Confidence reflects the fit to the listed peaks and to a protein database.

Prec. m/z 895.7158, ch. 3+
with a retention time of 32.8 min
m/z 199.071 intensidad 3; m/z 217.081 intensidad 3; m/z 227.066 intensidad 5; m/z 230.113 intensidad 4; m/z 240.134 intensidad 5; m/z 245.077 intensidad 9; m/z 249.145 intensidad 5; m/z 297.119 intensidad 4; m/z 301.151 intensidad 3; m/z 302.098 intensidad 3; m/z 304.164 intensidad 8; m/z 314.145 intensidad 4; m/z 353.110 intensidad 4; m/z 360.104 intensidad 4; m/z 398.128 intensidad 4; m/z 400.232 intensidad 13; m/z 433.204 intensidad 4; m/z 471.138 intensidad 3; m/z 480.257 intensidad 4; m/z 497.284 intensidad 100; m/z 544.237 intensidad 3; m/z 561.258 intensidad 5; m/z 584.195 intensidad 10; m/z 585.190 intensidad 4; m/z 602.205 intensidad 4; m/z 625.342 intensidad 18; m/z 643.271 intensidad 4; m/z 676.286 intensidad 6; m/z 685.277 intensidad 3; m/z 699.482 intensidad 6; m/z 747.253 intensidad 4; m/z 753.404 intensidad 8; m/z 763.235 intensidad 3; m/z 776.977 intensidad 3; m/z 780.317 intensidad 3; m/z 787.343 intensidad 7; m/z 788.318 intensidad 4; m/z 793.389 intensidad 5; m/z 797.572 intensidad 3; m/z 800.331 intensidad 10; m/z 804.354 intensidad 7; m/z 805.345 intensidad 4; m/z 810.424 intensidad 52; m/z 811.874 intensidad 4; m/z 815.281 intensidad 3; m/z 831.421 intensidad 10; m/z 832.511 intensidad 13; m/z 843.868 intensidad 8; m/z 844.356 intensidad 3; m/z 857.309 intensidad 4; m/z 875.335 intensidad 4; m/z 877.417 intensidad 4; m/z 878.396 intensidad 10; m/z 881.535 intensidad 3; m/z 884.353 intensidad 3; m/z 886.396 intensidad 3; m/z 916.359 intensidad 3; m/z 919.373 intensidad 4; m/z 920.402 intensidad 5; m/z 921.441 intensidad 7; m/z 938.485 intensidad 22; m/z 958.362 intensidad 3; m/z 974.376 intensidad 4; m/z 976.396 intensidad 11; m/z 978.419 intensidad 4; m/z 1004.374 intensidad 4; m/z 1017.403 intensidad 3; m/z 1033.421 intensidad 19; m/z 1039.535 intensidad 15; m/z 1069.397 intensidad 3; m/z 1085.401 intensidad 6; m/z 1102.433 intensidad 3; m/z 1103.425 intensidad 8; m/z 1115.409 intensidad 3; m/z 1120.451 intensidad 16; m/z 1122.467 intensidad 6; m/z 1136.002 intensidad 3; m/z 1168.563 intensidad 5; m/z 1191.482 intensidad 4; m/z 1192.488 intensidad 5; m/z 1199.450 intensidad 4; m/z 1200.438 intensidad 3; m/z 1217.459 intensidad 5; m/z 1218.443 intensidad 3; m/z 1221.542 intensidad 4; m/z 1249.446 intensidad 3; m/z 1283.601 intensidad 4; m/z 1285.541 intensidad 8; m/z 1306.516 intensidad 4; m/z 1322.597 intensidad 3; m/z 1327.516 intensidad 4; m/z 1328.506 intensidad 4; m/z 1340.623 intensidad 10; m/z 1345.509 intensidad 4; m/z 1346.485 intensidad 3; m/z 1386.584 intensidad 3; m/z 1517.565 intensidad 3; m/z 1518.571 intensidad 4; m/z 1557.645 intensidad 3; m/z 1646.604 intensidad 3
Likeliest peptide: EDGNE(+57.02)EDKENQGDETQGQQPPQR
Probability correct: 70%
Precursor neutral mass: 2684.126 Da
Fragment matches: y4 at 497.284, y7 at 810.424, y8 at 938.485, y5 at 625.342, y9 at 1039.535, y3 at 400.232, b5-H2O at 584.195, y12 at 1340.623, b2 at 245.077, y6 at 753.404, b9 at 1103.425, y8-NH3 at 921.441, b9-H2O at 1085.401, b10 at 1217.459, y10 at 1168.563, b2-H2O at 227.066, y4++ at 249.145, y7-NH3 at 793.389, y4-NH3 at 480.257, y11 at 1283.601, int QGQ at 314.145, b11 at 1345.509, b13 iso1 at 1518.571, b10-H2O at 1199.450, b4-H2O at 398.128, b5-NH3 at 585.190, b8 at 974.376, b11-NH3 at 1328.506, b11-H2O at 1327.516, int TQ at 230.113, b5 at 602.205, b17-NH3++ at 958.362, b13 at 1517.565, b10-NH3 at 1200.438, y12-H2O at 1322.597, b14 at 1646.604, b14-NH3++ at 815.281, a2 at 217.081, b3 at 302.098

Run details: Sample source (organism): Homo sapiens. Proteolysis: trypsin. Peptides were fragmented with HCD and the spectra were recorded on Q Exactive HF.